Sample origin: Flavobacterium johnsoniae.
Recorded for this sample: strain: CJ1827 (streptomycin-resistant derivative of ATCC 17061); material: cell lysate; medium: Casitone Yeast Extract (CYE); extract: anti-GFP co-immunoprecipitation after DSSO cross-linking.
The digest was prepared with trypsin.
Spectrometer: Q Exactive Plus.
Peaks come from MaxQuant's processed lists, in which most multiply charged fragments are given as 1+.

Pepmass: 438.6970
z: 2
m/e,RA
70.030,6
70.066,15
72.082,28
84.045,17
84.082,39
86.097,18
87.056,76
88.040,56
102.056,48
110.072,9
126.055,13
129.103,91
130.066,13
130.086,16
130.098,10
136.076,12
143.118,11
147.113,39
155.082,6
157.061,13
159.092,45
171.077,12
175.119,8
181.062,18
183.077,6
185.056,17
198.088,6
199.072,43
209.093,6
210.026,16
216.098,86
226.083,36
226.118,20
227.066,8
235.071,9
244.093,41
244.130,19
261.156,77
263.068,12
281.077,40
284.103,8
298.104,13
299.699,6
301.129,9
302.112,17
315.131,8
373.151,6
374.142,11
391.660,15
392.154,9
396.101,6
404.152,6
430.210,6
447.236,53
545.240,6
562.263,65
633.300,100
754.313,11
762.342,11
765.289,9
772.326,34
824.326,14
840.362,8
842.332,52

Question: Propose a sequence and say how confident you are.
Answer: NEADWNK
Match confidence: 0.99

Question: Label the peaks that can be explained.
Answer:
imm E-H2O	84.045
imm K-NH3	84.082
a1	87.056
imm D	88.040
imm E	102.056
y1-H2O	129.103
y1-NH3	130.086
y1	147.113
imm W	159.092
a2	216.098
b2-H2O	226.083
b2-NH3	227.066
b2	244.093
y2-NH3	244.130
y2	261.156
b3-NH3	298.104
WN internal	301.129
DW internal	302.112
b3	315.131
ADW internal	373.151
y3-NH3	430.210
y3	447.236
y4-NH3	545.240
y4	562.263
y5	633.300
y6	762.342

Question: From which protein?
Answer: Tetratricopeptide repeat protein (SAMN05444388_109159, A0A1M5S7X6), residues 290 to 296.

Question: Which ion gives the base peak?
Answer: The peak at m/z 633.300 comes from y5, that is, the last 5 residues (ADWNK), charge 1+.

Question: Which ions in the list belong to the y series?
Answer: y1, y2, y3, y4, y5 and y6.